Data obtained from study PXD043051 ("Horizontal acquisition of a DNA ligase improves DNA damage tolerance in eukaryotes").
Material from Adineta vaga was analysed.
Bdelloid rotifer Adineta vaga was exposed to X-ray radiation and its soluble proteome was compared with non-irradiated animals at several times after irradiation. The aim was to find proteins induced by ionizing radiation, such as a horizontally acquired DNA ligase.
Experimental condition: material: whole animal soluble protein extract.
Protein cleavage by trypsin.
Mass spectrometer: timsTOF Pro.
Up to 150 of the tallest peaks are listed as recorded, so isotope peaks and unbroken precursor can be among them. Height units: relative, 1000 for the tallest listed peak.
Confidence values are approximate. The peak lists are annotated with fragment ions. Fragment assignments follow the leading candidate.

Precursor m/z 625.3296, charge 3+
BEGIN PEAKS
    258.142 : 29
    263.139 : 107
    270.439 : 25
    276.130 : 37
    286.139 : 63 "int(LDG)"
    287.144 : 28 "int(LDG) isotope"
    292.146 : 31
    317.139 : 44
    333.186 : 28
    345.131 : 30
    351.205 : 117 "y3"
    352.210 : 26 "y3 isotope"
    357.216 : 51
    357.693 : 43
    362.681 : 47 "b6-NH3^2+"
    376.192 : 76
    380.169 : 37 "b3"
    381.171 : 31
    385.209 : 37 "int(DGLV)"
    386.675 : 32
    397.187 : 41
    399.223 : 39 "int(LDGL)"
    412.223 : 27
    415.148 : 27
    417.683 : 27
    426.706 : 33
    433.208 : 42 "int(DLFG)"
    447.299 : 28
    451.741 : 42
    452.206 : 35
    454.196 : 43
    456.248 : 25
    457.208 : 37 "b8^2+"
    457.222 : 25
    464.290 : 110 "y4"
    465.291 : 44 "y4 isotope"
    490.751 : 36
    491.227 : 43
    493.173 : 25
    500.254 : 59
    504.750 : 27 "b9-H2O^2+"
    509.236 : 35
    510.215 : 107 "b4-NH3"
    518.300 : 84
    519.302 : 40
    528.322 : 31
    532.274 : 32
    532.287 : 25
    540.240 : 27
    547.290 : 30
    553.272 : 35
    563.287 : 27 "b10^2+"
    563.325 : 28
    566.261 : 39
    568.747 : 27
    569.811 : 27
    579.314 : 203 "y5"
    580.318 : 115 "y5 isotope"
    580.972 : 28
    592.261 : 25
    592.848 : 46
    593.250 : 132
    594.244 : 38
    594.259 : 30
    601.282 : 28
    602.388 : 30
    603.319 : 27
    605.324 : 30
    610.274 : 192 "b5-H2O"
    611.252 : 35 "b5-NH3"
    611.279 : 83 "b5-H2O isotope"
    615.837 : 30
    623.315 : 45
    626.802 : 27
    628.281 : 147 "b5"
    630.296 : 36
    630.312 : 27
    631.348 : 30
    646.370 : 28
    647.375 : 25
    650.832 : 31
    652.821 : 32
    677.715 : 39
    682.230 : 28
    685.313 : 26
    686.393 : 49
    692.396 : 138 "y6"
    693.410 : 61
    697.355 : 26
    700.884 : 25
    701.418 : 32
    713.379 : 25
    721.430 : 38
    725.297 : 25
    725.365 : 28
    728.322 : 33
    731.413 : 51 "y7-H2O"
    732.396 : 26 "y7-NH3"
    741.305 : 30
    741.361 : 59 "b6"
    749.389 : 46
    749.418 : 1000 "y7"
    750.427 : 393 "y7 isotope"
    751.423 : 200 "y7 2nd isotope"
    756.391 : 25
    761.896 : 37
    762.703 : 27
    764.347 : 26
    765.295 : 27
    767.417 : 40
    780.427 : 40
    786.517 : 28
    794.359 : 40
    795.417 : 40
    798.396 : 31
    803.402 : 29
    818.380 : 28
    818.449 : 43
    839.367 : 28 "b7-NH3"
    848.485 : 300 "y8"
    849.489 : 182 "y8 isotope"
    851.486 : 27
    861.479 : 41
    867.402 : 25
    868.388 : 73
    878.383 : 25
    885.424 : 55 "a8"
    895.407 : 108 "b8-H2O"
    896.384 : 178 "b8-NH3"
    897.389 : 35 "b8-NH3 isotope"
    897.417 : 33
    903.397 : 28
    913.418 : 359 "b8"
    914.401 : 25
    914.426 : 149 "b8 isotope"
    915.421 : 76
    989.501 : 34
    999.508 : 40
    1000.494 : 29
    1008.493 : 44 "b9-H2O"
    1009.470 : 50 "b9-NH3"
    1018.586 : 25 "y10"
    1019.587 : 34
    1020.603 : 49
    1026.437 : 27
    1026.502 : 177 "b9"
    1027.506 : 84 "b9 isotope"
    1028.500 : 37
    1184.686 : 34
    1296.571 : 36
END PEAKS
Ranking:
1. QHNFTLDGLVGIDLFGK (prob. 0.99)
Modified residues: none; Elemental formula: C86H132N22O25; Theoretical neutral mass: 1872.9734 Da; Precursor error: -3.4 ppm; Explained intensity: 57%; Cleavages seen: 11 of 16; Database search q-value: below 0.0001; Precursor neutral mass: 1872.967 Da; Stretches of unproven order: Q1-N3, F4-T5, F15-K17